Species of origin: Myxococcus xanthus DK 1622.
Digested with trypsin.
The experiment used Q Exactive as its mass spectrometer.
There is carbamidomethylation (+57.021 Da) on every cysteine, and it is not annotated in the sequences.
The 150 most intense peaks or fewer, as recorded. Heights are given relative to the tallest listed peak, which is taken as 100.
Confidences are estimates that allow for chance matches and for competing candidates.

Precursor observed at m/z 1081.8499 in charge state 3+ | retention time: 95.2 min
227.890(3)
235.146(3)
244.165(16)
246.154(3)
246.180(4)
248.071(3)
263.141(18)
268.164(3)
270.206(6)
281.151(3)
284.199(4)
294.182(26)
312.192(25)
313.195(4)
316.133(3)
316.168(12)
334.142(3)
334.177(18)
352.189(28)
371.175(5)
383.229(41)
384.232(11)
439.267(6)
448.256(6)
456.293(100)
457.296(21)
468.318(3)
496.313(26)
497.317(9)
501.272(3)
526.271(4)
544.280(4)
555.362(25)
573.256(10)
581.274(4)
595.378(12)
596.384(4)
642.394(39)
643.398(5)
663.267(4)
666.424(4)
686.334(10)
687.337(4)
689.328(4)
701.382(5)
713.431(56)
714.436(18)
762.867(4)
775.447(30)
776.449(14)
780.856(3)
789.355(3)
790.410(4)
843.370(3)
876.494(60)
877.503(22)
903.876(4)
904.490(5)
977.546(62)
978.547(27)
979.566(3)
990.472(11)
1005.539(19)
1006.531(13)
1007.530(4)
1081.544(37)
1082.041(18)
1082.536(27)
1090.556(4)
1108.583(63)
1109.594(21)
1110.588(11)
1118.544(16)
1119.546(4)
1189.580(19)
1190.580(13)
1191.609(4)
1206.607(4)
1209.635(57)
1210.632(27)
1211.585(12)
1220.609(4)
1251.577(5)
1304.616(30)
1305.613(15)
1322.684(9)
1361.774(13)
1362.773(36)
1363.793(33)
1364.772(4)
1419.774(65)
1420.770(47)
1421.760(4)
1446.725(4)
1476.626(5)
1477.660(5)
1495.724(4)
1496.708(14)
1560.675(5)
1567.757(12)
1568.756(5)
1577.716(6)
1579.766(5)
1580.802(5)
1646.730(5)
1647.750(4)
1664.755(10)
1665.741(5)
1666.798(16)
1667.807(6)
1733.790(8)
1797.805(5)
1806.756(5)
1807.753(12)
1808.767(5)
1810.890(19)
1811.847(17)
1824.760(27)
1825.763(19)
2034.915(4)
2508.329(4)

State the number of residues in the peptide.
29 amino acid residues.

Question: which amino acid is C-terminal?
The residue is arginine (R).

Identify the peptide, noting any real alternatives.
#1 MALFYLHNQADN(+0.98)GTSCPLTMTYASVPALR | very likely, 95%

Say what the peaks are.
456.293 is y4, 555.362 is y5, 642.394 is y6, 713.431 is y7, 876.494 is y8, 977.546 is y9, 1108.583 is y10, 1209.635 is y11, 1419.774 is y13, 1579.766 is y14, 790.410 is y14²⁺, 1666.798 is y15, 316.168 is b3, 990.472 is b8, 1118.544 is b9, 1189.580 is b10, 1304.616 is b11, 1577.716 is b14, 789.355 is b14²⁺, 1664.755 is b15, 1824.760 is b16, 2034.915 is b18, 439.267 is y4-NH3, 1090.556 is y10-H2O, 1191.609 is y11-H2O, 701.382 is y13-H2O²⁺, 1560.675 is b14-NH3, 780.856 is b14-NH3²⁺, 1646.730 is b15-H2O, 1806.756 is b16-H2O, 1807.753 is b16-NH3, 903.876 is b16-H2O²⁺, 248.071 is int(SC), 268.164 is int(VPA), 294.182 is int(PLT-H2O), 312.192 is int(PLT), 316.133 is int(TMT-H2O), 334.142 is int(TMT), 371.175 is int(CPL), 544.280 is int(PLTMT), 313.195 is int(PLT) iso1, 457.296 is y4 iso1, 643.398 is y6 iso1, 714.436 is y7 iso1, 877.503 is y8 iso1, 978.547 is y9 iso1, 1109.594 is y10 iso1, 1110.588 is y10 iso2, 1119.546 is b9 iso1, 1190.580 is b10 iso1, 1210.632 is y11 iso1, 1305.613 is b11 iso1, 1420.770 is y13 iso1, 1667.807 is y15 iso1, 1808.767 is b16-NH3 iso1, 1825.763 is b16 iso1

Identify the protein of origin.
Acyl-CoA dehydrogenase (MXAN_7311, Q1CVZ9), residues 124 to 152.

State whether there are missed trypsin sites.
Count: 0.